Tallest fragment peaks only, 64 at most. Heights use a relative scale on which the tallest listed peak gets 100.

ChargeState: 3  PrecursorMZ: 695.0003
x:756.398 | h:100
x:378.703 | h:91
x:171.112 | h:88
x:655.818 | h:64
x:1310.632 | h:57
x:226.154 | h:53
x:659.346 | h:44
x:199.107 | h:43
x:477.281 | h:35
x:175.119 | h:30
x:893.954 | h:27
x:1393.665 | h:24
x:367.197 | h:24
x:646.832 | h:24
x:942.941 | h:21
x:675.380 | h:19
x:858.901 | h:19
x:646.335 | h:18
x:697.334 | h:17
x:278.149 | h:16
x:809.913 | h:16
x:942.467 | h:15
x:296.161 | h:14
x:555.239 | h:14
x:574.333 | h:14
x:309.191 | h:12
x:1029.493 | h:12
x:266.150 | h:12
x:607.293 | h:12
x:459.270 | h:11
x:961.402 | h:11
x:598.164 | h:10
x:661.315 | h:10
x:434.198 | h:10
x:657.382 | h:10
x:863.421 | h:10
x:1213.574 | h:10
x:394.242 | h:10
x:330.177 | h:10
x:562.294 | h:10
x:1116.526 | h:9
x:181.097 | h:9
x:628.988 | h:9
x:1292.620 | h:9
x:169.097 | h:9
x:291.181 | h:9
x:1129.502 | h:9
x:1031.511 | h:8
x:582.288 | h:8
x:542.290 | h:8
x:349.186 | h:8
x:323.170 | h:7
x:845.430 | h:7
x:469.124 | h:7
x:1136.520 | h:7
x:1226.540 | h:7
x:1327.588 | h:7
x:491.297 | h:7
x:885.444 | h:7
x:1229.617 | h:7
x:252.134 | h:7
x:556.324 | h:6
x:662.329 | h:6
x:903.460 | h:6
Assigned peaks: {"175.119": "y1", "434.198": "y4", "562.294": "y5", "659.346": "y6", "330.177": "y6²⁺", "756.398": "y7", "378.703": "y7²⁺", "885.444": "y8", "942.467": "y9", "1029.493": "y10", "1116.526": "y11", "1213.574": "y12", "607.293": "y12²⁺", "1310.632": "y13", "655.818": "y13²⁺", "858.901": "y16²⁺", "942.941": "y18²⁺", "661.315": "y19³⁺", "199.107": "b2", "296.161": "b3", "367.197": "b4", "1327.588": "b13", "1292.620": "y13-H2O", "1393.665": "y14-H3PO4", "697.334": "y14-H3PO4²⁺", "809.913": "y16-H3PO4²⁺", "845.430": "y17-H3PO4²⁺", "893.954": "y18-H3PO4²⁺", "181.097": "b2-H2O", "278.149": "b3-H2O", "349.186": "b4-H2O", "574.333": "b6-H2O", "675.380": "b7-H3PO4", "1229.617": "b13-H3PO4", "171.112": "a2", "169.097": "int(PA)", "226.154": "int(PK)", "266.150": "int(PPA)", "394.242": "int(PAPK)", "491.297": "int(PPAPK)", "555.239": "int(PPSSGE)", "582.288": "int(PPKSGD)"}
Best hit: TPPAPKT(ph)PPSSGEPPKSGDR
Confidence: 0.99
Monoisotopic mass: 2081.9783 Da | Mass error: +0.4 ppm | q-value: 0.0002 | Precursor neutral mass: 2081.979 Da | Residues whose order the peaks leave open: P5-T7, S17-D19

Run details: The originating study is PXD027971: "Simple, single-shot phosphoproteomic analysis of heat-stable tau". The study covers Macaca mulatta and Rattus norvegicus. Recorded for this sample: material: dorsolateral prefrontal cortex; time: 7 years of age; age group: young; extract: heat-stable fraction, TiO2 phosphopeptide enrichment. Protein digestion was performed with trypsin. Spectra were acquired on Q Exactive.